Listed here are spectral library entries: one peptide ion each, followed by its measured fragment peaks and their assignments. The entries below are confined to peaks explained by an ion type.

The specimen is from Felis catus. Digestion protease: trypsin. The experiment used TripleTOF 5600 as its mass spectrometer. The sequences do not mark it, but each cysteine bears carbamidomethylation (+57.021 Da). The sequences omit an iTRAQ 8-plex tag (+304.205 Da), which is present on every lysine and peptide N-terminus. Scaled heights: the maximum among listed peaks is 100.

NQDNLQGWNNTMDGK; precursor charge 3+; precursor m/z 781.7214
(159.093, 93) immonium W;
(312.130, 7) internal NNT-H2O;
(330.139, 7) internal NNT;
(419.254, 54) b1;
(508.333, 83) y2;
(519.309, 8) a2;
(547.313, 25) b2;
(623.356, 45) y3;
(662.348, 31) b3;
(754.412, 30) y4;
(759.349, 16) b4-NH3;
(776.382, 100) b4;
(855.443, 15) y5;
(861.474, 29) a5;
(872.433, 9) b5-NH3;
(889.465, 49) b5;
(952.479, 8) y6-NH3;
(969.495, 12) y6;
(1017.534, 33) b6;
(1065.527, 9) y7-H2O;
(1074.549, 25) b7;
(1083.538, 10) y7;
(1309.608, 7) y9-NH3
Estimated probability: 99%